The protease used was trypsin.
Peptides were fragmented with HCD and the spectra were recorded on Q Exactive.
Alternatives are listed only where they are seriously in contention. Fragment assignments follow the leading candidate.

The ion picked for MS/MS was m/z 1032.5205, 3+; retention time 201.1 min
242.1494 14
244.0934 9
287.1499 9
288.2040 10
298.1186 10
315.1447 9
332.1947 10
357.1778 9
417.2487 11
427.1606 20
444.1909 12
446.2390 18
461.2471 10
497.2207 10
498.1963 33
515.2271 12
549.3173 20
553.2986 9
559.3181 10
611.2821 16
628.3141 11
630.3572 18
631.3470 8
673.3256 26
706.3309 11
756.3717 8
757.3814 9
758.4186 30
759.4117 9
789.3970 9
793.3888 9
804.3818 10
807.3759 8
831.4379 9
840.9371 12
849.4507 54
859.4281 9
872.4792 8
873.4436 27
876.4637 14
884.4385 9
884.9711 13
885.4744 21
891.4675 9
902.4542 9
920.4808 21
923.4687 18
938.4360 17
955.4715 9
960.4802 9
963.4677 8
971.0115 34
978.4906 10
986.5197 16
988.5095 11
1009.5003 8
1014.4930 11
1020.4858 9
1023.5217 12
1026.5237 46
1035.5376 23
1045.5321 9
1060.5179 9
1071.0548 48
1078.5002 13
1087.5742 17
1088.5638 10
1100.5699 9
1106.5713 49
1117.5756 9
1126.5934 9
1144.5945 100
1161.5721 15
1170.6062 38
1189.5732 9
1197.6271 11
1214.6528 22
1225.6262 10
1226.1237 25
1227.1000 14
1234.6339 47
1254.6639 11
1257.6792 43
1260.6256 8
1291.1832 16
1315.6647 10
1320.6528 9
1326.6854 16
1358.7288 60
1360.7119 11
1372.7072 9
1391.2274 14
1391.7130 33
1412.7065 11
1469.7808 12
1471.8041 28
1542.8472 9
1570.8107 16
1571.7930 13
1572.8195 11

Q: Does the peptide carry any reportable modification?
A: No.

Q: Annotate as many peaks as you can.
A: 549.32 = y4, 793.39 = y6, 849.45 = y14(2+), 884.97 = y15(2+), 920.48 = y16(2+), 971.01 = y17(2+), 1035.54 = y18(2+), 1071.05 = y19(2+), 1106.57 = y20(2+), 1170.61 = y21(2+), 1234.63 = y22(2+), 1291.18 = y23(2+), 1326.69 = y24(2+), 1391.23 = y25(2+), 315.14 = b2, 444.19 = b3, 515.23 = b4, 628.31 = b5, 756.37 = b6, 884.44 = b7, 955.47 = b8, 840.94 = y14-NH3(2+), 876.46 = y15-NH3(2+), 1225.63 = y22-H2O(2+), 1226.12 = y22-NH3(2+), 298.12 = b2-NH3, 427.16 = b3-NH3, 497.22 = b4-H2O, 498.20 = b4-NH3, 611.28 = b5-NH3, 938.44 = b8-NH3, 287.15 = a2, 1026.52 = precursor-H2O(3+), 242.15 = int IQ, 885.47 = y15(2+)+i

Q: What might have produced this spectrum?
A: QWEAIQQAAETAAPPVLLNRDEDFINR
Probability: 99%
Other candidates: n/a

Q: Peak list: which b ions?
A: b2, b3, b4, b5, b6, b7 and b8.

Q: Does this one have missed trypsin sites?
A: 1 missed: after R20.